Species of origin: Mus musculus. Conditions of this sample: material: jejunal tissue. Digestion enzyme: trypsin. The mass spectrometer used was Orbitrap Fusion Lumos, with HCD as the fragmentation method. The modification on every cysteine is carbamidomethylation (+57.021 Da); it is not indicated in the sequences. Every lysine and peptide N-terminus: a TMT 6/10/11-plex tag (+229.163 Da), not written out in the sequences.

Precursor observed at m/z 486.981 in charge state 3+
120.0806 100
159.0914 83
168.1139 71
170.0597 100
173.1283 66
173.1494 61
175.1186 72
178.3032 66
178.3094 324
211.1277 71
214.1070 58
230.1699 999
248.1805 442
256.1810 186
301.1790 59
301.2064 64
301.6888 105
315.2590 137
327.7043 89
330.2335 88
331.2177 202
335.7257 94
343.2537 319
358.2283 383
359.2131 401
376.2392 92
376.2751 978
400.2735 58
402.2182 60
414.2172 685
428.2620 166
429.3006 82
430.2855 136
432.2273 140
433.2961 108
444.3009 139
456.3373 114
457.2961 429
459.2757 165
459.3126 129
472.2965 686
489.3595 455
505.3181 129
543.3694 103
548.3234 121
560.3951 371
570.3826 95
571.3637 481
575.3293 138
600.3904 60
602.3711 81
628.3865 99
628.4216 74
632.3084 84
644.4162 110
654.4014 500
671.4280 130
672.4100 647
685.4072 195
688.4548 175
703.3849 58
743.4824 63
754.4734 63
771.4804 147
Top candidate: LEVTVQALK - firm, 99%
Elemental formula: C61[13C]8H121N13[15N]2O18 | Share of listed intensity explained: 49% | Bonds covered: 8 of 8 | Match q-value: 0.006 | Taxon: Mus musculus
Peak assignments:
120.0806 100 = unknown
159.0914 83 = unknown
168.1139 71 = unknown
170.0597 100 = unknown
173.1283 66 = unknown
173.1494 61 = unknown
175.1186 72 = unknown
178.3032 66 = unknown
178.3094 324 = unknown
211.1277 71 = unknown
214.1070 58 = unknown
230.1699 999 = cleaved tag
248.1805 442 = unknown
256.1810 186 = unknown
301.1790 59 = unknown
301.2064 64 = unknown
301.6888 105 = unknown
315.2590 137 = a(1)
327.7043 89 = unknown
330.2335 88 = unknown
331.2177 202 = unknown
335.7257 94 = unknown
343.2537 319 = b(1)
358.2283 383 = unknown
359.2131 401 = unknown
376.2392 92 = unknown
376.2751 978 = y(1)
400.2735 58 = unknown
402.2182 60 = unknown
414.2172 685 = unknown
428.2620 166 = unknown
429.3006 82 = unknown
430.2855 136 = unknown
432.2273 140 = unknown
433.2961 108 = unknown
444.3009 139 = a(2)
456.3373 114 = unknown
457.2961 429 = unknown
459.2757 165 = unknown
459.3126 129 = unknown
472.2965 686 = b(2)
489.3595 455 = y(2)
505.3181 129 = unknown
543.3694 103 = a(3)
548.3234 121 = unknown
560.3951 371 = y(3)
570.3826 95 = unknown
571.3637 481 = b(3)
575.3293 138 = unknown
600.3904 60 = unknown
602.3711 81 = unknown
628.3865 99 = unknown
628.4216 74 = unknown
632.3084 84 = unknown
644.4162 110 = a(4)
654.4014 500 = b(4)-H2O
671.4280 130 = y(4)-NH3
672.4100 647 = b(4)
685.4072 195 = unknown
688.4548 175 = y(4)
703.3849 58 = unknown
743.4824 63 = a(5)
754.4734 63 = unknown
771.4804 147 = b(5)